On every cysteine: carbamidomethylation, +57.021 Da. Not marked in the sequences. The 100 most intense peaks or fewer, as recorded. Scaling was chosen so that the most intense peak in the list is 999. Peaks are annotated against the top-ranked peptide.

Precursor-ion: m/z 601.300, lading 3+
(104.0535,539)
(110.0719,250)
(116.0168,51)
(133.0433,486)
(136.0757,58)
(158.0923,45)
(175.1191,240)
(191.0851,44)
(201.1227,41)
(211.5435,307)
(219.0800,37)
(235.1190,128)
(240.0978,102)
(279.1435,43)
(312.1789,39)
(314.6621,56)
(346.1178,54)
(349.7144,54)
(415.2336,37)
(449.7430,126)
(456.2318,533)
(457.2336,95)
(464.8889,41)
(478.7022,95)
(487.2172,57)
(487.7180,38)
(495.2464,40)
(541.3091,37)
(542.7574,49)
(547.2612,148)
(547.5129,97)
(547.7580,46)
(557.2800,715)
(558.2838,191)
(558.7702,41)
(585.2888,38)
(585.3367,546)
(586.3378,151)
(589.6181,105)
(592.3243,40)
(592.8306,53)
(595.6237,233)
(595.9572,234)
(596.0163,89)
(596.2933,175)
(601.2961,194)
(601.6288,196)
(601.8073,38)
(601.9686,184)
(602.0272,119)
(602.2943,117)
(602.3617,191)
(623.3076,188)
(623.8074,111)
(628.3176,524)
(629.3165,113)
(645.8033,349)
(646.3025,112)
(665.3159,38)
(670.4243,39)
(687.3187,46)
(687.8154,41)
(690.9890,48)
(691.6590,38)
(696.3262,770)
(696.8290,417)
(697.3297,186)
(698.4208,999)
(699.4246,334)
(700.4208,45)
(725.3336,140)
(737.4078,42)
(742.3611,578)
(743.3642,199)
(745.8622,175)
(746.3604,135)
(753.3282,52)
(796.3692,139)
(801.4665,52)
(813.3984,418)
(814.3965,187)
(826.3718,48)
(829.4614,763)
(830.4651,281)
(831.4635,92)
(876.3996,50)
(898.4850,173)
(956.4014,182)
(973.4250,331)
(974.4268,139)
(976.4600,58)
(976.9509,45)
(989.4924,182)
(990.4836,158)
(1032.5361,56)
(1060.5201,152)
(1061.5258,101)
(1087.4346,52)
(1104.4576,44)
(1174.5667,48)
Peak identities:
* 175.1191 = y1 +R
* 312.1789 = y2 +H
* 456.2318 = y4 +GS
* 557.2800 = y5 +T
* 279.1435 = y5 2+
* 628.3176 = y6 +A
* 314.6621 = y6 2+
* 742.3611 = y7 +N
* 813.3984 = y8 +A
* 973.4250 = y9 +C
* 487.2172 = y9 2+
* 585.3367 = b5
* 698.4208 = b6 +L
* 349.7144 = b6 2+
* 829.4614 = b7 +M
* 415.2336 = b7 2+
* 989.4924 = b8 +C
* 495.2464 = b8 2+
* 1060.5201 = b9 +A
* 1174.5667 = b10 +N
* 623.3076 = b11 2+ +A
* 745.8622 = b14 2+ +TGS
* 158.0923 = y1-NH3
* 725.3336 = y7-NH3
* 796.3692 = y8-NH3
* 956.4014 = y9-NH3
* 478.7022 = y9-NH3 2+
* 1087.4346 = y10-NH3
* 665.3159 = b12-NH3 2+
* 670.4243 = a6
* 801.4665 = a7
* 1032.5361 = a9
* 595.6237 = prec-NH3 3+
* 601.2961 = prec 3+
* 201.1227 = int. TV
* 346.1178 = int. CAN
* 104.0535 = immonium M
* 110.0719 = immonium H
* 133.0433 = immonium C(cam)
* 457.2336 = y4 13C
* 487.7180 = y9 2+ 13C
* 558.2838 = y5 13C
* 586.3378 = b5 13C
* 595.9572 = prec-NH3 3+ 13C
* 596.2933 = prec-NH3 3+ 13C2
* 601.6288 = prec 3+ 13C
* 601.9686 = prec 3+ 13C2
* 623.8074 = b11 2+ 13C
* 629.3165 = y6 13C
* 699.4246 = b6 13C
* 743.3642 = y7 13C
* 746.3604 = b14 2+ 13C
* 814.3965 = y8 13C
* 830.4651 = b7 13C
* 831.4635 = b7 13C2
* 974.4268 = y9 13C
* 1061.5258 = b9 13C
Peptide call: DRLTVLMCANATGSHR, probability 99%
Modified residues: only the fixed ones | Formula: C72H124N26O24S2 | Calculated monoisotopic mass: 1800.8723 Da | Explained intensity: 72% | Protein: Jerky protein homolog (JRK, O75564) | Species: Homo sapiens | Neutral mass: 1800.878 Da | Order taken from the database: D1-V5, G13-S14

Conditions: Sample species: Homo sapiens. Protease for the digest: trypsin. Fragmented using HCD.